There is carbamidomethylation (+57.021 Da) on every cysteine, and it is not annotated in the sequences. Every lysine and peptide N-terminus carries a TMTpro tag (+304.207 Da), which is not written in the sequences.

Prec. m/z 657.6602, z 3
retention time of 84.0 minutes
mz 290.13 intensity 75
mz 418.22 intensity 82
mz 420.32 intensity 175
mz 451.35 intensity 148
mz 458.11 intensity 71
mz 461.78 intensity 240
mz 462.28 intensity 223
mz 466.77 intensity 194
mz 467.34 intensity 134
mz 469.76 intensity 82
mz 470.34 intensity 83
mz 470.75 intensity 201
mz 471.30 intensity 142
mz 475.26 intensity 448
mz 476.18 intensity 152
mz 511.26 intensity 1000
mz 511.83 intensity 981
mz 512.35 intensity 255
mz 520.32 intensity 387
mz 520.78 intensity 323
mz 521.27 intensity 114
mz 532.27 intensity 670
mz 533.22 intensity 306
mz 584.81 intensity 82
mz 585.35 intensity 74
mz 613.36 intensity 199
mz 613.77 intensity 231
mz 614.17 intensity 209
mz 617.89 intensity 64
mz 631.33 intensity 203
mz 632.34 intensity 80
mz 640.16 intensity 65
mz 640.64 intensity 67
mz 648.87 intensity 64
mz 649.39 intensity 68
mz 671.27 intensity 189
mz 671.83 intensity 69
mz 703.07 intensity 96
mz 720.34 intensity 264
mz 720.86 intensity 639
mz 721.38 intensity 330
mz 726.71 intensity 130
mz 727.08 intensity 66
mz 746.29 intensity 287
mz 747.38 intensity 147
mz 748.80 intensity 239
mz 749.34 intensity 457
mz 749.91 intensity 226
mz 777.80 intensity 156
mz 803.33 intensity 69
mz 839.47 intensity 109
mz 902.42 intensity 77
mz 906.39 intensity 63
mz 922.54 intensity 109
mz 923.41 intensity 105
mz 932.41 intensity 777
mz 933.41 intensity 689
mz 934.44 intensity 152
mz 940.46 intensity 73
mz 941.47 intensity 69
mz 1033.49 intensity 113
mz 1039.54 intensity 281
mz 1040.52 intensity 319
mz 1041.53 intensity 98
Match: NICFTVWDVGGQDR
Confidence in the match: 99%
Modifications: only the fixed ones
Formula: C80[13C]7H132N22[15N]2O26S
Theoretical neutral mass: 1969.9641 Da
Mass error: -2.7 ppm
Bond coverage: 10 of 13
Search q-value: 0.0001
From protein: ADP-ribosylation factor 4 (ARF4, P18085)
Order not fixed by the main ion series: N1-C3, D13-R14
Annotated peaks: y2+ at 290.13; y3+ at 418.22; y4+ at 475.26; y5+ at 532.27; y6+ at 631.33; y7+ at 746.29; y8+ at 932.41; y8++ at 466.77; y11++ at 640.16; b4+ at 839.47; b5+ at 940.46; b6+ at 1039.54; b7++ at 613.77; b10++ at 749.34; b5-H2O+ at 922.54; y12++ or b9++ at 720.34; y4+ iso1 at 476.18; y5+ iso1 at 533.22; y6+ iso1 at 632.34; y7+ iso1 at 747.38

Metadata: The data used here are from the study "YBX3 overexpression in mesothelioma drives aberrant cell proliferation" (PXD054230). Material from Homo sapiens was analysed. Recorded for this sample: material: cultured cells; mixed conditions: mesothelioma patient-derived cell lines 7T, 8T, 13T and healthy primary control cells. Proteins were proteolysed with trypsin. Instrument used: Orbitrap Fusion Lumos. Fragmentation used: CID. Fragment m/z values are accurate only to about 0.5.